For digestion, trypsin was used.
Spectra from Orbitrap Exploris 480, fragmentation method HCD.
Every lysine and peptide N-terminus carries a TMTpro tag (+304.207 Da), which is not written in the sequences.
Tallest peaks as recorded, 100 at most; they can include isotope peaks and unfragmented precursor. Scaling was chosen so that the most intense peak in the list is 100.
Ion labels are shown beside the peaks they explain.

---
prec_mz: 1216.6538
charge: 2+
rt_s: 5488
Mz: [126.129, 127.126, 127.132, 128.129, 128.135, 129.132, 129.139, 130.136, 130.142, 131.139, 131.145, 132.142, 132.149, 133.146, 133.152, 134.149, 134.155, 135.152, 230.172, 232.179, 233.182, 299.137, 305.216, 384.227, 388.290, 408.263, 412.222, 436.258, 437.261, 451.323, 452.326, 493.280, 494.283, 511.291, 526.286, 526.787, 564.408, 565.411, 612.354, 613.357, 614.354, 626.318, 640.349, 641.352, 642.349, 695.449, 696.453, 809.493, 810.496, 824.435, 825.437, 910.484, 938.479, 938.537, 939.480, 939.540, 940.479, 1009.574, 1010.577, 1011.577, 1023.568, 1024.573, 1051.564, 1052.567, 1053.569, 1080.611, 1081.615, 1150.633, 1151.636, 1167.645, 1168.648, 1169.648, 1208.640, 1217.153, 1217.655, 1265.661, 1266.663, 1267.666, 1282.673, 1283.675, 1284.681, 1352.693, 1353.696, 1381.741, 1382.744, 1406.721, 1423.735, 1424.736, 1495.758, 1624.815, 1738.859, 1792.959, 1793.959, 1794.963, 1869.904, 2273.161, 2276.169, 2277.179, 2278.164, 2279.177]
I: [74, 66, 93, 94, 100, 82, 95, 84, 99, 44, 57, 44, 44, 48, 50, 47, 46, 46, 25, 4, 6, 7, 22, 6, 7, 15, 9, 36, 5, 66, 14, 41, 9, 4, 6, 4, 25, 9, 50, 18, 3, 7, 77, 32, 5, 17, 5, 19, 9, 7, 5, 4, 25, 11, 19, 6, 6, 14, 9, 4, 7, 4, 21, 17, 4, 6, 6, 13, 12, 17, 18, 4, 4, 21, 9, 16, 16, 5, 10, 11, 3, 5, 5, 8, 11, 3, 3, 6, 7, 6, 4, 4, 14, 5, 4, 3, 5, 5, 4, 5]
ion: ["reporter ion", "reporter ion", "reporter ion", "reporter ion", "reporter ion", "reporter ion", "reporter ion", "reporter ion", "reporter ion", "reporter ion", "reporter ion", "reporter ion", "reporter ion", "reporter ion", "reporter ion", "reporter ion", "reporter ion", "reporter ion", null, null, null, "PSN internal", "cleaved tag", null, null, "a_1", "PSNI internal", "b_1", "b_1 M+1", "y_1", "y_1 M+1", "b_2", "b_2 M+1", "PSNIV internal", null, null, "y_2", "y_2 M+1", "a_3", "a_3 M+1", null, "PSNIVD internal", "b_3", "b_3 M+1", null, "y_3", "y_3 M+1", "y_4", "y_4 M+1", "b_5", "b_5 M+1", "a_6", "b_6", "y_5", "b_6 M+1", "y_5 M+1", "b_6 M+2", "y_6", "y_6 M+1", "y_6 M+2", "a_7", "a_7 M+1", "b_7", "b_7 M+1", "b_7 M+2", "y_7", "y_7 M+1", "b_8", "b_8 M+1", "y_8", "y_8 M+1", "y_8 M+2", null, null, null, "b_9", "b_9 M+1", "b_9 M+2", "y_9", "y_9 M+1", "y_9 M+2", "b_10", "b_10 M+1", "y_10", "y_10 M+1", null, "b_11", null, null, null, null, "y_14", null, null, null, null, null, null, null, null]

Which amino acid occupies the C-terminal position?
It is lysine (K).

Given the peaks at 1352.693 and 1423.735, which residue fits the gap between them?
A gap of 71.042 fits alanine (A), residue mass 71.037.

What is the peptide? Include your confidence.
MGFPSNIVDSAAENMIK (0.99)